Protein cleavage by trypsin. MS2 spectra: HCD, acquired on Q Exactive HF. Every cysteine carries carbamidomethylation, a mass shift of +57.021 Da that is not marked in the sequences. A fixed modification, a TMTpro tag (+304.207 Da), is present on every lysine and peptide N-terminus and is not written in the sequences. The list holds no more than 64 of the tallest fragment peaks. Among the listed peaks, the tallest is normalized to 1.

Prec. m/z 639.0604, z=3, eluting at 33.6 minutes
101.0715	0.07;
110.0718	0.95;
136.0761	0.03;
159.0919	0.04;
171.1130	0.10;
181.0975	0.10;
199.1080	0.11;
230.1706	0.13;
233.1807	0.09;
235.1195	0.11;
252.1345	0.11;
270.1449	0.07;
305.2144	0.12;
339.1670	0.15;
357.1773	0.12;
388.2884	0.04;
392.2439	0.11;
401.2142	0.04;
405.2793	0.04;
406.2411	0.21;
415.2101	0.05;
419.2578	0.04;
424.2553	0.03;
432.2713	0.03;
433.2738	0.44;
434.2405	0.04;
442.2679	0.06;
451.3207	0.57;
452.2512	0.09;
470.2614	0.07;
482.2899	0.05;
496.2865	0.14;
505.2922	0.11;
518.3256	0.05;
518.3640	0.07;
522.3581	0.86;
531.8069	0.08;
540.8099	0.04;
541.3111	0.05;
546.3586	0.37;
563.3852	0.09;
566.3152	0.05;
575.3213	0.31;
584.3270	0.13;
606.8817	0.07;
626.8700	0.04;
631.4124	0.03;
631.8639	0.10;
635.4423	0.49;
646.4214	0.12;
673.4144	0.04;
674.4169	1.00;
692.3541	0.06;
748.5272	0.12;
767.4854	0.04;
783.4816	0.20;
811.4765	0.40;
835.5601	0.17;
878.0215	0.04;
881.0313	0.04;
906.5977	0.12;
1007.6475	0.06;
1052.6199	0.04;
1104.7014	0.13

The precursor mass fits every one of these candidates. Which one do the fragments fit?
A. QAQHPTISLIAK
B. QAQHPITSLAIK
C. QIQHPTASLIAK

C, sequence QIQHPTASLIAK.

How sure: high, 99%
Peaks accounted for: 674.4169 = b3, 110.0718 = Imm-H, 522.3581 = y2, 451.3207 = y1, 635.4423 = y3, 433.2738 = b1, 811.4765 = b4, 546.3586 = b2, 575.3213 = b8-H2O++, 406.2411 = b4++, 783.4816 = a4, 835.5601 = y5, 496.2865 = b6-H2O++, 584.3270 = b8++, 1104.7014 = y8, 646.4214 = a3, 748.5272 = y4, 357.1773 = int(PTAS), 305.2144 = cleaved tag, 906.5977 = y6, 235.1195 = int(HP), 199.1080 = int(PT), 505.2922 = b6++, 252.1345 = int(PTA-H2O), 631.8639 = b9-H2O++, 181.0975 = int(PT-H2O), 171.1130 = int(PT-CO), 531.8069 = b7-H2O++, 270.1449 = int(PTA), 518.3640 = a2, 101.0715 = Imm-Q, 470.2614 = int(PTASL), 1007.6475 = y7, 541.3111 = b7++ 13C, 540.8099 = b7++, 405.2793 = a1